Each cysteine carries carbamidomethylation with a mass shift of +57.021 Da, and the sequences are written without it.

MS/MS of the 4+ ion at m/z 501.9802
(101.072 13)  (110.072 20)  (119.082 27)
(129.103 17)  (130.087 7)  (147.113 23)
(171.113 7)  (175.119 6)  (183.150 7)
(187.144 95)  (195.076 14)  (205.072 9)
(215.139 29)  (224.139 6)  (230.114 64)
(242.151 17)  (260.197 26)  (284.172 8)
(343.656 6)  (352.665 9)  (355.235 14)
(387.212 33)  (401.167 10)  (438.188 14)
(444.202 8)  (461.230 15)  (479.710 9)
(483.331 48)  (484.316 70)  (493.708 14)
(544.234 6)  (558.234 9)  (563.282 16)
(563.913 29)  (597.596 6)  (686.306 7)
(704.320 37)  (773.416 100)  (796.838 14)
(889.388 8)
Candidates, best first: {"TLTPGGHAEHDGQPYCHK": "probable"}
Modified residues: only the fixed ones | Formula: C85H125N27O28S | Calculated monoisotopic mass: 2003.8908 Da | Mass error: +0.4 ppm | Matched intensity: 37%
Identified fragments: imm(Q) at 101.072 | imm(H) at 110.072 | y1-H2O at 129.103 | y1-NH3 at 130.087 | y1 at 147.113 | a2 at 187.144 | b2 at 215.139 | y2 at 284.172 | y5²⁺ at 352.665 | y3 at 444.202 | y8-H2O²⁺ at 493.708 | y15³⁺ at 563.913 | y16³⁺ at 597.596 | y5 at 704.320 | y14²⁺ at 796.838

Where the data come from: Sample species: Homo sapiens. Left ventricular myocardial biopsies from patients with aortic valve stenosis, mitral valve regurgitation and healthy donor hearts were profiled by label-free proteomics to find disease- and sex-specific protein changes. Individual samples were measured on an Orbitrap Fusion, and a pooled reference peptide mix from all groups was measured on a Q Exactive HF-X. Digestion protease: trypsin. Fragmentation was done with HCD.